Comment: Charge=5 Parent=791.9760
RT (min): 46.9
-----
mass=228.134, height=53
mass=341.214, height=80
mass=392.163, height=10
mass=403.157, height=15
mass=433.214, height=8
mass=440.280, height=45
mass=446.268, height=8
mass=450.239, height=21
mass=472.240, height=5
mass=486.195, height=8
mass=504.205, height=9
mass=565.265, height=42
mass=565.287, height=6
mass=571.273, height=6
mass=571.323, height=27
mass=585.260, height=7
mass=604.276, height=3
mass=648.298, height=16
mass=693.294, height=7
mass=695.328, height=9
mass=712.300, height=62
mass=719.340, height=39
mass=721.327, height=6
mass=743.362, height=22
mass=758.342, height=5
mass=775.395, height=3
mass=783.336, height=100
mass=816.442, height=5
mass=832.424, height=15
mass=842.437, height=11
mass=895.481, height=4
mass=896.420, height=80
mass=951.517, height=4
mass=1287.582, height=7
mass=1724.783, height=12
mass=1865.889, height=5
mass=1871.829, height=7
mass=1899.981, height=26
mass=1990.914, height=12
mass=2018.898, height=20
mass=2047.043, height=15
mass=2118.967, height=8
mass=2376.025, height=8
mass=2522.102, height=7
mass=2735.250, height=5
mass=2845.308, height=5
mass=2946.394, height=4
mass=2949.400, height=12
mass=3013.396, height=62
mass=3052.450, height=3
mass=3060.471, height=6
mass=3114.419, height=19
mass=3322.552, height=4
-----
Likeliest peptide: VQIVMGDVTPASDLHHPFHLHGYDFFVIAM[Oxidation]DQFR, highly likely
PTMs: oxidation on M30 | Formula: C182H263N47O49S2 | Theoretical neutral mass: 3954.8974 Da | Cleavages seen: 13 of 33 | Measured neutral mass: 3954.844 Da | Residues the ladder does not order: V1-Q2, G6-D7, P10-A11, S12-V27, Q32-R34
Assigned peaks:
783.34	y6
896.42	y7
341.21	b3
712.30	y5
3013.40	y25
228.13	b2
440.28	b4
565.27	y4
719.34	y6-CH4SO
571.32	b5
743.36	b7
450.24	y3
3114.42	y26
648.30	y5-CH4SO
832.42	y7-CH4SO
403.16	int VMGD
2949.40	y25-CH4SO
842.44	b8
433.21	y3-NH3
3060.47	b27
2845.31	y23

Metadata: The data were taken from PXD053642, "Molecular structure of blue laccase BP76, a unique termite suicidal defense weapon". In terms of species, the sample is from Neocapritermes taracua. Recorded for this sample: material: purified blue laccase BP76 protein; extract: LysC and trypsin digest. The peptides result from digestion with trypsin. The spectra were recorded on timsTOF SCP.